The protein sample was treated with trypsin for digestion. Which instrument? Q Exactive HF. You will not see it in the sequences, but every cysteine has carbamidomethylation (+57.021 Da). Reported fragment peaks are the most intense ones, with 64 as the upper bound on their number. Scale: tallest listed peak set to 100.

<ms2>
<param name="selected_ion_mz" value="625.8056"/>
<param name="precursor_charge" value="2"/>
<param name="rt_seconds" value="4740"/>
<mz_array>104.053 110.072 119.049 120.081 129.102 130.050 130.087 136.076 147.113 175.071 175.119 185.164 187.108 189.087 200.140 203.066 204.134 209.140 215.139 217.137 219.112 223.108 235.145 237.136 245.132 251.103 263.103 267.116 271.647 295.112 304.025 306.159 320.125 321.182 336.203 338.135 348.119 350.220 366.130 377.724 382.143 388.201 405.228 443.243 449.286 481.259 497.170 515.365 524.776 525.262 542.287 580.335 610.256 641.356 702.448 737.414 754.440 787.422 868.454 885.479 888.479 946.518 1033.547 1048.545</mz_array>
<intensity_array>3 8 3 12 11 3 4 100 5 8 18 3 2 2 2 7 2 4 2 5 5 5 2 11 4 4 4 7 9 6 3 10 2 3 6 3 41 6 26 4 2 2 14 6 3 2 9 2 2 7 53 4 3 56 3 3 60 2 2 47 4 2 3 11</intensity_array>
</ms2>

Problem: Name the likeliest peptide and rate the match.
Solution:
- DSYMLVHVMR (firm, 99%)

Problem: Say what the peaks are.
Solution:
| m/z | ion |
|---|---|
| 175.119 | y1 |
| 306.159 | y2 |
| 405.228 | y3 |
| 542.287 | y4 |
| 641.356 | y5 |
| 321.182 | y5²⁺ |
| 754.440 | y6 |
| 377.724 | y6²⁺ |
| 885.479 | y7 |
| 443.243 | y7²⁺ |
| 1048.545 | y8 |
| 524.776 | y8²⁺ |
| 203.066 | b2 |
| 366.130 | b3 |
| 497.170 | b4 |
| 610.256 | b5 |
| 388.201 | y3-NH3 |
| 525.262 | y4-NH3 |
| 737.414 | y6-NH3 |
| 868.454 | y7-NH3 |
| 348.119 | b3-H2O |
| 175.071 | a2 |
| 338.135 | a3 |
| 209.140 | int. VH-CO |
| 217.137 | int. ML-CO |
| 223.108 | int. SY-CO |
| 237.136 | int. VH |
| 245.132 | int. ML |
| 251.103 | int. SY |
| 267.116 | int. YM-CO |
| 295.112 | int. YM |
| 336.203 | int. VHV |
| 350.220 | int. LVH |
| 382.143 | int. SYM |
| 449.286 | int. LVHV |
| 481.259 | int. MLVH |
| 104.053 | imm. M |
| 110.072 | imm. H |
| 136.076 | imm. Y |

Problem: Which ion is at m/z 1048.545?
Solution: For m/z 1048.545, the assignment is y8: the last 8 residues (YMLVHVMR), charge 1+.